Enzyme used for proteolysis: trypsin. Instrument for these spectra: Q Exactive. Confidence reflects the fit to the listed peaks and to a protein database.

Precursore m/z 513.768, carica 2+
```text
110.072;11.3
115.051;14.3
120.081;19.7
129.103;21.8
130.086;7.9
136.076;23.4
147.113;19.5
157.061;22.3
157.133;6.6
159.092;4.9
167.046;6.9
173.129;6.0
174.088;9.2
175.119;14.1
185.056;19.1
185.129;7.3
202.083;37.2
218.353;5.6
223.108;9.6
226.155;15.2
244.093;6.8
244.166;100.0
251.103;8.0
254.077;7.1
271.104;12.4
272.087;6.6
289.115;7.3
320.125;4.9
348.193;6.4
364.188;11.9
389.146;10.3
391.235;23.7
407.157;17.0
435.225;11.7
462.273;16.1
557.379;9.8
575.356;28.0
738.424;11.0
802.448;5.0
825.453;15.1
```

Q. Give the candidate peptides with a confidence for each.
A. {"SNSYLAFPK": "high, 99%"}

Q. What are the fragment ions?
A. 147.113 y1+, 244.166 y2+, 391.235 y3+, 462.273 y4+, 575.356 y5+, 738.424 y6+, 825.453 y7+, 202.083 b2+, 289.115 b3+, 129.103 y1-H2O+, 130.086 y1-NH3+, 226.155 y2-H2O+, 185.056 b2-NH3+, 271.104 b3-H2O+, 272.087 b3-NH3+, 174.088 a2+, 157.133 internal LA-CO, 185.129 internal LA, 223.108 internal SY-CO, 251.103 internal SY, 348.193 internal YLA, 364.188 internal SYL, 435.225 internal SYLA, 120.081 F immonium, 136.076 Y immonium

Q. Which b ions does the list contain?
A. b2 and b3.

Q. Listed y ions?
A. y1, y2, y3, y4, y5, y6 and y7.

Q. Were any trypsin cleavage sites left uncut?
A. None.

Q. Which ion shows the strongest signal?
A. It is y2+ at m/z 244.166: the last 2 residues (PK), charge 1+.